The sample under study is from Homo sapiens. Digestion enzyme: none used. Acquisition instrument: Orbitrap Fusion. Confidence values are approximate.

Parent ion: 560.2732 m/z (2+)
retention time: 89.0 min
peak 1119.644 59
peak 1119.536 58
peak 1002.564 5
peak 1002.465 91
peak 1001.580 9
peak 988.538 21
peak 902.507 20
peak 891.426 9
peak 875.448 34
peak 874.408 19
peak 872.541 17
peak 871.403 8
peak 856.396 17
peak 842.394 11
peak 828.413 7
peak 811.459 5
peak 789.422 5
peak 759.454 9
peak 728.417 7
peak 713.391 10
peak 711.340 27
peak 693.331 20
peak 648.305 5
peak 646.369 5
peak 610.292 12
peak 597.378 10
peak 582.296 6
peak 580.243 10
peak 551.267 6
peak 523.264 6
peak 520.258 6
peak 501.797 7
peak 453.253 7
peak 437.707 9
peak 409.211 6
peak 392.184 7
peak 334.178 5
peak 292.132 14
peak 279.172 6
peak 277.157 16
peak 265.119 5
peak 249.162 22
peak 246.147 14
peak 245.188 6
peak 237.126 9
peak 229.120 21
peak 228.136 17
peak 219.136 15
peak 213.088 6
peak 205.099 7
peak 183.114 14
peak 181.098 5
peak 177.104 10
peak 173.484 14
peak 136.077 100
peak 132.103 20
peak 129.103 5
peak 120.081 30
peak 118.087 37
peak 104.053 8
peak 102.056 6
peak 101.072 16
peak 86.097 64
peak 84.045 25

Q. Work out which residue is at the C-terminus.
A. That is valine (V).

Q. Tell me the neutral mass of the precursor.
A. 1118.532 Da, from (m/z − 1.00728) × 2.

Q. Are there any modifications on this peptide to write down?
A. None.

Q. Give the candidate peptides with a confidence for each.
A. YLGFETYQV
How sure: 99%
Lower-ranked matches: n/a

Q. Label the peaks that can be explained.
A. 118.09: y1; 246.15: y2; 409.21: y3; 277.16: b2; 334.18: b3; 610.29: b5; 711.34: b6; 874.41: b7; 1002.47: b8; 228.14: y2-H2O; 229.12: y2-NH3; 392.18: y3-NH3; 693.33: b6-H2O; 856.40: b7-H2O; 249.16: a2; 582.30: a5; 551.27: p-H2O++; 177.10: internal-GF-CO; 205.10: internal-GF; 237.13: internal-TY-CO; 265.12: internal-TY; 292.13: internal-YQ; 84.05: imm. E-H2O; 86.10: imm. L/I; 101.07: imm. Q; 102.06: imm. E; 120.08: imm. F; 136.08: imm. Y
Probable co-eluting peptide: KLQNIMM[Oxidation]LL (2+, m/z 560.32): 132.10: y1; 245.19: y2; 523.26: y4; 597.38: b5; 728.42: b6; 988.54: b8